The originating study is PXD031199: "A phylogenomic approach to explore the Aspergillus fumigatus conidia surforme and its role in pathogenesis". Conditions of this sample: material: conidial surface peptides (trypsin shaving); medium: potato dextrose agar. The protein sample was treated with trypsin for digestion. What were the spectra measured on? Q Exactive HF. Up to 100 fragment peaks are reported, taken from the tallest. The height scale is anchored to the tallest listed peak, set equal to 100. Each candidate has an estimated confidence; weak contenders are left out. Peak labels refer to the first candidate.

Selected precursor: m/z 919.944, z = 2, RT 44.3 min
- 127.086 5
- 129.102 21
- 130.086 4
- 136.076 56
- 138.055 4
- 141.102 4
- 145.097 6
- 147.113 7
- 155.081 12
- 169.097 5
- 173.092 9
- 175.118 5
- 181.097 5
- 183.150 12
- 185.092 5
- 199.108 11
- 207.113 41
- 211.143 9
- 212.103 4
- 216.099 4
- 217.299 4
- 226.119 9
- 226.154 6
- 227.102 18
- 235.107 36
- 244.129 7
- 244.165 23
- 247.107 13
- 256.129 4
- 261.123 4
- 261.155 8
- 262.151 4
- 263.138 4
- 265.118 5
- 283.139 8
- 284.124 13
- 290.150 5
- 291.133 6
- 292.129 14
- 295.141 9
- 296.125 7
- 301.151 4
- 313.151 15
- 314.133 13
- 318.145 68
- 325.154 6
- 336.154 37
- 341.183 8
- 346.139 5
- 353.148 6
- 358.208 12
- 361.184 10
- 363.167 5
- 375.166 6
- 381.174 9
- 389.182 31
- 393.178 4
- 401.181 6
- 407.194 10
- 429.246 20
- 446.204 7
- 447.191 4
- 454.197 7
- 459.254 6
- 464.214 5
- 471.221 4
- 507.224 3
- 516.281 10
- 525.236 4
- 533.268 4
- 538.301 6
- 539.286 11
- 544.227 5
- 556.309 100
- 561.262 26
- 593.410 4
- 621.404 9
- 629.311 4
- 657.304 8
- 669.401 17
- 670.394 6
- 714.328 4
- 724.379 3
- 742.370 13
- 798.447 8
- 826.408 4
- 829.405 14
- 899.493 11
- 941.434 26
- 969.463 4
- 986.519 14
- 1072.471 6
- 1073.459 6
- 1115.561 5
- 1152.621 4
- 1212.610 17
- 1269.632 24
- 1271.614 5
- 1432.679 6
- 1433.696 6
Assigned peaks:
127.086  int GP-28
129.102  y(1)-18
130.086  y(1)-17
136.076  Imm-Y
145.097  int TA-28
147.113  y(1)
155.081  int GP
173.092  int TA
181.097  int PT-18
183.150  int LP-28
199.108  int PT
207.113  a(2)
211.143  int LP
212.103  int NP
216.099  int TN
226.154  y(2)-18
227.102  int PE
235.107  b(2)
244.165  y(2)
247.107  int YT-18
265.118  int YT
284.124  int GPE
292.129  int AYG
295.141  int PTN-18
296.125  int PES-18
313.151  int PTN
314.133  int PES
318.145  b(3)-18
336.154  b(3)
341.183  y(3)-17
358.208  y(3)
389.182  b(4)-18
393.178  int TAYG
407.194  b(4)
459.254  y(4)
538.301  y(5)-18
539.286  y(5)-17
544.227  int PESTE
556.309  y(5)
669.401  y(6)
798.447  y(7)
899.493  y(8)
986.519  y(9)
1115.561  y(10)
1212.610  y(11)
1269.632  y(12)
1432.679  y(13)
Interpretation: AYTAYGPESTELPTNPK (very strong, 99%)
PTMs: none | Theoretical neutral mass: 1837.8734 Da | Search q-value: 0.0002 | Neutral mass: 1837.873 Da | Order taken from the database: A1-Y2